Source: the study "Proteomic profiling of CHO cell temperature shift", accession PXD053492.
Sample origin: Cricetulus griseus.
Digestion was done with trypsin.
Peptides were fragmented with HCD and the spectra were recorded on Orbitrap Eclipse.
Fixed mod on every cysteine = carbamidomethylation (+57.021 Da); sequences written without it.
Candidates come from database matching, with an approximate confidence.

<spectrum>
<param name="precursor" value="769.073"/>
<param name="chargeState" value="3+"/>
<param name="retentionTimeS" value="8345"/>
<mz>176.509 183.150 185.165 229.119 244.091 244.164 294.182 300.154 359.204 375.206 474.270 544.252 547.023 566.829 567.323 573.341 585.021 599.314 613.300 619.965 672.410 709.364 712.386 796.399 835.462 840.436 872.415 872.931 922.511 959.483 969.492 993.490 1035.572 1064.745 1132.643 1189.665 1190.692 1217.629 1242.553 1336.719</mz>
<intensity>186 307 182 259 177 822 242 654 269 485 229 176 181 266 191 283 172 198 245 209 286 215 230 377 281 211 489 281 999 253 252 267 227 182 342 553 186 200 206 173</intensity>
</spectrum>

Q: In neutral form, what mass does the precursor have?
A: 2304.197 Da, where the mass equals 3 times (m/z − 1.00728).

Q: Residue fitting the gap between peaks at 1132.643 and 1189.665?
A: Delta = 57.022; match: glycine (G) (residue mass 57.021).

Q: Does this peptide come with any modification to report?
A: Negative.

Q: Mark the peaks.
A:
internal-DL 229.119
y2 244.164
b3 300.154
y3 375.206
y4 474.270
y10^2 566.829
y5 573.341
b6 599.314
y6 672.410
b7 712.386
y7 835.462
b8 840.436
y8 922.511
b9 969.492
y9 1035.572
y10 1132.643
y11 1189.665
y12 1336.719

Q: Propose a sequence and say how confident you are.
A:
1. ADLVEALQEFGPISYVVVMPK: 0.99

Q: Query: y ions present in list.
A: y2, y3, y4, y5, y6, y7, y8, y9, y10, y11 and y12.

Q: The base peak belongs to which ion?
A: m/z 922.511 is due to y8, that is, the last 8 residues (SYVVVMPK), charge 1+.

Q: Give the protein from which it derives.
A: Ras and Rab interactor-like protein (I79_010758, G3HJB6), residues 371 to 391; it is shared, with other genes numbering 2.

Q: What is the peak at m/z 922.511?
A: The peak at m/z 922.511 is assigned to y8, which represents the last 8 residues (SYVVVMPK), charge 1+.